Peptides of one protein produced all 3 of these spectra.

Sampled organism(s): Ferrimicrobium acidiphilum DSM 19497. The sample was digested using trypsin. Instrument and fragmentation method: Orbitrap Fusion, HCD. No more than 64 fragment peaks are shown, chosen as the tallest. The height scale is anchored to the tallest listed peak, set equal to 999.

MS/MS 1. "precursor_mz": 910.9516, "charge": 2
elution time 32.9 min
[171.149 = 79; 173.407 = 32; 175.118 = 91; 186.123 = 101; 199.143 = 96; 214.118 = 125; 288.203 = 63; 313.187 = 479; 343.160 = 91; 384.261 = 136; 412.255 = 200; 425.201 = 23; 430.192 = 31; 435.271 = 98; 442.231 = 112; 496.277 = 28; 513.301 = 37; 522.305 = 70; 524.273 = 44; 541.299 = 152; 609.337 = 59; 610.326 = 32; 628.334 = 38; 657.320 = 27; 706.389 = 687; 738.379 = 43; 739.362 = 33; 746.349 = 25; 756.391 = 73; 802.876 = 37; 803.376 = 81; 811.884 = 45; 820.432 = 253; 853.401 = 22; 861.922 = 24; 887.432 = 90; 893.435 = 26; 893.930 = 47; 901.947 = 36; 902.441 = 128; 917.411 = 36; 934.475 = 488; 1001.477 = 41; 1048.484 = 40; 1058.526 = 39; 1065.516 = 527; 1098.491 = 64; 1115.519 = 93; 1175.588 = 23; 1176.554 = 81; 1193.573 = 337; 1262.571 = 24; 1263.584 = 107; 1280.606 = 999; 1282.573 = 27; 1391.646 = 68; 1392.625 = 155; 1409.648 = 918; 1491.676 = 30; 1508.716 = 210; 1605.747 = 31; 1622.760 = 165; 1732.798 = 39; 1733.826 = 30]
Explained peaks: 175.12 is y1 | 288.20 is y2 | 435.27 is y3 | 522.31 is y4 | 609.34 is y5 | 706.39 is y6 | 820.43 is y7 | 934.48 is y8 | 1065.52 is y9 | 1193.57 is y10 | 1280.61 is y11 | 1409.65 is y12 | 1508.72 is y13 | 1622.76 is y14 | 811.88 is y14²⁺ | 199.14 is b2 | 313.19 is b3 | 412.26 is b4 | 541.30 is b5 | 628.33 is b6 | 756.39 is b7 | 887.43 is b8 | 1001.48 is b9 | 1115.52 is b10 | 1048.48 is y9-NH3 | 1176.55 is y10-NH3 | 1263.58 is y11-NH3 | 1391.65 is y12-H2O | 1392.63 is y12-NH3 | 746.35 is y13-NH3²⁺ | 1605.75 is y14-NH3 | 802.88 is y14-H2O²⁺ | 803.38 is y14-NH3²⁺ | 524.27 is b5-NH3 | 610.33 is b6-H2O | 738.38 is b7-H2O | 739.36 is b7-NH3 | 1098.49 is b10-NH3 | 1282.57 is b12-NH3 | 171.15 is a2 | 384.26 is a4 | 513.30 is a5 | 901.95 is precursor-H2O²⁺ | 902.44 is precursor-NH3²⁺ | 186.12 is int(VN-CO) | 214.12 is int(VN) | 343.16 is int(NVE) | 430.19 is int(NVES) | 442.23 is int(VNVE)
Peptide: VVNVESQMNNPSSFLR
Confidence: 0.99

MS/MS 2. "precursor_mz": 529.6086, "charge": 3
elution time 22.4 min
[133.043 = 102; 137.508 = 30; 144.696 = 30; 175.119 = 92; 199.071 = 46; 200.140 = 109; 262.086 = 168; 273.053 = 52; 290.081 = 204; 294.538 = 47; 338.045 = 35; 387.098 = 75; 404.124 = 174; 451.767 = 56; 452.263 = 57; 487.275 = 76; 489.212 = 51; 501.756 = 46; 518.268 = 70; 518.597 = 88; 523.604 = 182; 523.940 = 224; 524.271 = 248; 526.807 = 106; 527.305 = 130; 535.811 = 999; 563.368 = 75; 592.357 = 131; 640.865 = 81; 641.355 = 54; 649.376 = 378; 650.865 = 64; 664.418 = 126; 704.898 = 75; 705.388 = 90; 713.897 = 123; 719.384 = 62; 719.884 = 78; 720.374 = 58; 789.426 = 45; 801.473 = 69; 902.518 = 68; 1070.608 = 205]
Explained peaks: 175.12 is y1 | 563.37 is y4 | 664.42 is y5 | 801.47 is y6 | 902.52 is y7 | 451.77 is y7²⁺ | 487.28 is y8²⁺ | 1070.61 is y9 | 535.81 is y9²⁺ | 592.36 is y10²⁺ | 649.38 is y11²⁺ | 713.90 is y12²⁺ | 290.08 is b2 | 404.12 is b3 | 200.14 is y3-NH3²⁺ | 526.81 is y9-H2O²⁺ | 527.31 is y9-NH3²⁺ | 640.87 is y11-NH3²⁺ | 704.90 is y12-H2O²⁺ | 705.39 is y12-NH3²⁺ | 387.10 is b3-NH3 | 133.04 is a1 | 262.09 is a2 | 523.60 is precursor-H2O³⁺ | 523.94 is precursor-NH3³⁺ | 524.27 is precursor-NH3³⁺ M+1
Peptide: C(cam)ENLPATHTFLKR
Confidence: 0.99

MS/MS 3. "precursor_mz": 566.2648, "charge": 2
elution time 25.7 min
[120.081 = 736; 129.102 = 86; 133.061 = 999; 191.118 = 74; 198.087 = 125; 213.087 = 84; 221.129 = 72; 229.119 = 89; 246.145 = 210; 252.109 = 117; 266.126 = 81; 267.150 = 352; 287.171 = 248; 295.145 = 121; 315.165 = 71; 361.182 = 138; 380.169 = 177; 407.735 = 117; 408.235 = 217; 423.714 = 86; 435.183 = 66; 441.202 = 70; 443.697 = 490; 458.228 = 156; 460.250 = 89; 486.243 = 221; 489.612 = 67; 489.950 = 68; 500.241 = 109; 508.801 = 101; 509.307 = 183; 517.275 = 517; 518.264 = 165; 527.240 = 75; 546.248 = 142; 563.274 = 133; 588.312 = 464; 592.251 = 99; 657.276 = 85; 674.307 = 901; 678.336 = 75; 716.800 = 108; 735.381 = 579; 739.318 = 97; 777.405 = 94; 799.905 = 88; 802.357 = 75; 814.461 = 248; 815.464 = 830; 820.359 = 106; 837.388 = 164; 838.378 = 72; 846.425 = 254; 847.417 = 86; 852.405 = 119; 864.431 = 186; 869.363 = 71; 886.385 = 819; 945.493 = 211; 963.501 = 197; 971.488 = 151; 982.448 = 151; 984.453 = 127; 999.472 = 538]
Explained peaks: 133.06 is y1 | 246.15 is y2 | 458.23 is y4 | 837.39 is y7 | 984.45 is y8 | 295.15 is b2 | 546.25 is b4 | 674.31 is b5 | 886.39 is b7 | 443.70 is b7²⁺ | 999.47 is b8 | 500.24 is b8²⁺ | 229.12 is y2-NH3 | 441.20 is y4-NH3 | 820.36 is y7-NH3 | 657.28 is b5-NH3 | 869.36 is b7-NH3 | 435.18 is b7-NH3²⁺ | 982.45 is b8-NH3 | 267.15 is a2 | 213.09 is int(PD) | 252.11 is int(NH) | 266.13 is int(HQ) | 380.17 is int(NHQ) | 527.24 is int(FNHQ) | 120.08 is immonium F
Peptide: FFNHQPDLN
Confidence: 0.99

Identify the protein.
maltose alpha-D-glucosyltransferase (treS, A0A0D8FYM6).

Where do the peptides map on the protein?
FFNHQPDLN (176-184), CENLPATHTFLKR (225-237), VVNVESQMNNPSSFLR (438-453).

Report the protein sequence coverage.
38 of 557 residues; coverage 7%.